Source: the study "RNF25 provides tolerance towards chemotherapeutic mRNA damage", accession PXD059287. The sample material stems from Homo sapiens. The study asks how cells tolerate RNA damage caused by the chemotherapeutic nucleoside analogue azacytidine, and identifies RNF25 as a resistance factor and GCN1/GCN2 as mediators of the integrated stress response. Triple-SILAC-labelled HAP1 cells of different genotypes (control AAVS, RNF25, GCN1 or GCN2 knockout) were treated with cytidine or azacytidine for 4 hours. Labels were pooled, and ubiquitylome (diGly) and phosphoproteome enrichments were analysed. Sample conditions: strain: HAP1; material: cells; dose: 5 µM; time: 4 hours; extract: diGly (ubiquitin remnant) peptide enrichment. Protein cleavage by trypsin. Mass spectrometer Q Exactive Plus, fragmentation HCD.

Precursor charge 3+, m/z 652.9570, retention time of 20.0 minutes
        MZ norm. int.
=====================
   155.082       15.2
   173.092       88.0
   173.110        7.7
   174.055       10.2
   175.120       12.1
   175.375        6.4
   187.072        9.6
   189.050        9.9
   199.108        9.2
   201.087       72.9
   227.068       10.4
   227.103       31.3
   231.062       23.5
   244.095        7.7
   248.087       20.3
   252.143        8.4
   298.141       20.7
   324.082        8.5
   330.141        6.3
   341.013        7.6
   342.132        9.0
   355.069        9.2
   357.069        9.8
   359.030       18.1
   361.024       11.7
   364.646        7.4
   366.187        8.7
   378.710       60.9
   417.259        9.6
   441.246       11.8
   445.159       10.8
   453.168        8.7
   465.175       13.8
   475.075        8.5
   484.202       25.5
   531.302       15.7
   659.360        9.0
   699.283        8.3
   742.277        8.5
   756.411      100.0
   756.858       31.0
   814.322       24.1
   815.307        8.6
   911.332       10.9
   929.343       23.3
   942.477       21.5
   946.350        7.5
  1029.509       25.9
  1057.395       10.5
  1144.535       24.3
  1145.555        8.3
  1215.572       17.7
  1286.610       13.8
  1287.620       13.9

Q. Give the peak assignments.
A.
175.120: y1
417.259: y2
531.302: y3
659.360: y4
756.411: y5
378.710: y5(2+)
942.477: y7
1029.509: y8
1144.535: y9
1215.572: y10
1286.610: y11
756.858: y13(2+)
201.087: b2
445.159: b4
173.092: a2
187.072: internal AD
199.108: internal PE-CO
227.103: internal PE
298.141: internal PEA
342.132: internal EDP
484.202: internal PEAAD
1287.620: y11 13C

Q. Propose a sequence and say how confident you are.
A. AEEDPEAADSGEPQNK(gg)R
Confidence: 0.99

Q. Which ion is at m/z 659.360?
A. m/z: 659.360 | Ion: y4 | Description: the last 4 residues (QNKR), charge 1+